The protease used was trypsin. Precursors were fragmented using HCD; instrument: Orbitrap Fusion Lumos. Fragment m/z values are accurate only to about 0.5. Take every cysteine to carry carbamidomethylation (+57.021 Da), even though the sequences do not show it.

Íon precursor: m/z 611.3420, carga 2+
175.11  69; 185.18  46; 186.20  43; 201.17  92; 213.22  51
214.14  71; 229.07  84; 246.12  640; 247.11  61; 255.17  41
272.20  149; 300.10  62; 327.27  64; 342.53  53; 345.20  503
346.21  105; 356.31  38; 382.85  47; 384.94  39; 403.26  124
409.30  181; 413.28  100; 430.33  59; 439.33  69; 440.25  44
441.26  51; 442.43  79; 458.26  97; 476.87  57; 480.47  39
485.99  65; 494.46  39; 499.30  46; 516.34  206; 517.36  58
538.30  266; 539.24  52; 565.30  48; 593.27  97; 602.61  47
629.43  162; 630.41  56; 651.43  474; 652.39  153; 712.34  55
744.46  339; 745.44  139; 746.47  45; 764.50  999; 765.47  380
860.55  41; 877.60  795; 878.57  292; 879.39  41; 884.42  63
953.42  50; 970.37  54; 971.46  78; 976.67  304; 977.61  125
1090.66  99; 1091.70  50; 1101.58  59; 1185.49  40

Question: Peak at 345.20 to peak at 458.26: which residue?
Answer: Gap of 113.06 observed, consistent with residue mass 113.08 for leucine or isoleucine (L/I).

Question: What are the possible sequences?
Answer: MNVILLEHPR
ID confidence: very high, 99%
Runners-up: -

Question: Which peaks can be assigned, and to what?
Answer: y1 (175.11) | b2-NH3 (229.07) | b2 (246.12) | y2-NH3 (255.17) | y2 (272.20) | b3-H2O (327.27) | b3 (345.20) | y6(2+) (382.85) | y3 (409.30) | a4 (430.33) | y7(2+) (439.33) | b4-NH3 (441.26) | b4 (458.26) | y4 (538.30) | y4 iso1 (539.24) | y5 (651.43) | y5 iso1 (652.39) | y6 (764.50) | y6 iso1 (765.47) | y7-NH3 (860.55) | y7 (877.60) | y7 iso1 (878.57) | y8 (976.67) | y8 iso1 (977.61) | y9 (1090.66) | y9 iso1 (1091.70)

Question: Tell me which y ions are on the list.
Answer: y1, y2, y3, y4, y5, y6, y7, y8 and y9.